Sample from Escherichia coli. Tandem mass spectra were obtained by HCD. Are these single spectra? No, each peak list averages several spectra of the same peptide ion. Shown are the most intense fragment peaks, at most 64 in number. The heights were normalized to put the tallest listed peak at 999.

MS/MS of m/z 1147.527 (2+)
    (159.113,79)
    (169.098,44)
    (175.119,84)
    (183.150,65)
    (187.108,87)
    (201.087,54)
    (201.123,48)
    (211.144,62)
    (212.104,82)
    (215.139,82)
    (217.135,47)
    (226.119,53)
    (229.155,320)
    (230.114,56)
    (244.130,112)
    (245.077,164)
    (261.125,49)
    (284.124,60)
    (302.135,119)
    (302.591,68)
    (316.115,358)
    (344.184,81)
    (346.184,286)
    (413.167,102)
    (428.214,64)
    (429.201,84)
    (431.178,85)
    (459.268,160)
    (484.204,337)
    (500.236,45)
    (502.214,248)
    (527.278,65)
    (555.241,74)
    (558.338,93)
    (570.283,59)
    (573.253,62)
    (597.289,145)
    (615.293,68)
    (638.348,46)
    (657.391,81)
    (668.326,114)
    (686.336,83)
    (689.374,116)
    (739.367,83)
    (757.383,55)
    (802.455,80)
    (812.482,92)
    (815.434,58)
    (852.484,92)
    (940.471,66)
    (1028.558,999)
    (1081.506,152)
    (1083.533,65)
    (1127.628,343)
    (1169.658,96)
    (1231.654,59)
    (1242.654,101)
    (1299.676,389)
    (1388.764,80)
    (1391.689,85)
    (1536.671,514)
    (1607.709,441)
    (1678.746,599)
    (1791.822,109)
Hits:
1. SVDEAIAAC[Cysteinyl]GDVPEIM[Oxidation]VIGGGR (0.55)
2. SVDEAIAAC[Cysteinyl]GDVP[Oxidation]EIMVIGGGR (0.45)
The doubt is over which residue is modified.
Marked peaks, assuming the first:
    (159.113,79) [a2]
    (169.098,44) [b2-H2O]
    (175.119,84) [y1]
    (183.150,65) [unknown]
    (187.108,87) [b2]
    (201.087,54) [unknown]
    (201.123,48) [unknown]
    (211.144,62) [unknown]
    (212.104,82) [unknown]
    (215.139,82) [unknown]
    (217.135,47) [unknown]
    (226.119,53) [unknown]
    (229.155,320) [unknown]
    (230.114,56) [unknown]
    (244.130,112) [unknown]
    (245.077,164) [unknown]
    (261.125,49) [unknown]
    (284.124,60) [b3-H2O]
    (302.135,119) [b3]
    (302.591,68) [unknown]
    (316.115,358) [internal-DEA]
    (344.184,81) [unknown]
    (346.184,286) [y4]
    (413.167,102) [b4-H2O]
    (428.214,64) [unknown]
    (429.201,84) [internal-DEAI]
    (431.178,85) [b4]
    (459.268,160) [y5]
    (484.204,337) [b5-H2O]
    (500.236,45) [unknown]
    (502.214,248) [b5]
    (527.278,65) [unknown]
    (555.241,74) [unknown]
    (558.338,93) [y6]
    (570.283,59) [unknown]
    (573.253,62) [unknown]
    (597.289,145) [b6-H2O]
    (615.293,68) [unknown]
    (638.348,46) [unknown]
    (657.391,81) [unknown]
    (668.326,114) [b7-H2O]
    (686.336,83) [b7]
    (689.374,116) [unknown]
    (739.367,83) [b8-H2O]
    (757.383,55) [unknown]
    (802.455,80) [unknown]
    (812.482,92) [unknown]
    (815.434,58) [unknown]
    (852.484,92) [unknown]
    (940.471,66) [unknown]
    (1028.558,999) [unknown]
    (1081.506,152) [unknown]
    (1083.533,65) [unknown]
    (1127.628,343) [unknown]
    (1169.658,96) [unknown]
    (1231.654,59) [unknown]
    (1242.654,101) [unknown]
    (1299.676,389) [unknown]
    (1388.764,80) [unknown]
    (1391.689,85) [unknown]
    (1536.671,514) [unknown]
    (1607.709,441) [unknown]
    (1678.746,599) [unknown]
    (1791.822,109) [unknown]